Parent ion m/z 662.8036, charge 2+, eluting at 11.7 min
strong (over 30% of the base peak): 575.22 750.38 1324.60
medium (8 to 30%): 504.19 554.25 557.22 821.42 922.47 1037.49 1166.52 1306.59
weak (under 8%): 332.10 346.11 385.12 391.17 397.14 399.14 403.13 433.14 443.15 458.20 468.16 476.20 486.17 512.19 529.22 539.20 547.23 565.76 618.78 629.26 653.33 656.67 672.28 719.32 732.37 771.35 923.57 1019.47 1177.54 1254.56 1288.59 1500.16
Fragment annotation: [(476.20, "a5+"), (504.19, "b5+"), (554.25, "y4+"), (557.22, "b6-H2O+"), (575.22, "b6+"), (618.78, "y11-NH3++"), (653.33, "y5+"), (672.28, "b7+"), (732.37, "y6-H2O+"), (750.38, "y6+"), (771.35, "b8+"), (821.42, "y7+"), (922.47, "y8+"), (1019.47, "y9-H2O+"), (1037.49, "y9+"), (1166.52, "y10+"), (1177.54, "b11+"), (1324.60, "p+")]
Putative IDs:
1. ASEDTAPVYSRE [almost certain, 99%]
Modified residues: none | Elemental formula: C55H85N15O23 | Monoisotopic mass: 1323.5943 Da | Error: -1.2 ppm | Explained intensity: 82% | Cleavages seen: 8 of 11 | Taxon: Caenorhabditis elegans

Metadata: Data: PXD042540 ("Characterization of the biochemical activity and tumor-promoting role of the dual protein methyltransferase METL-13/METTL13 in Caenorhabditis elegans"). Organism: Caenorhabditis elegans. Mixed-stage worm extracts; EEF-1A enriched on strong cation exchange spin columns, gel band (~50 kDa) excised, in-gel chymotrypsin or Glu-C digestion, C18 desalting; nanoLC-MS/MS on Q Exactive or timsTOF Pro. Digest: Glu-C.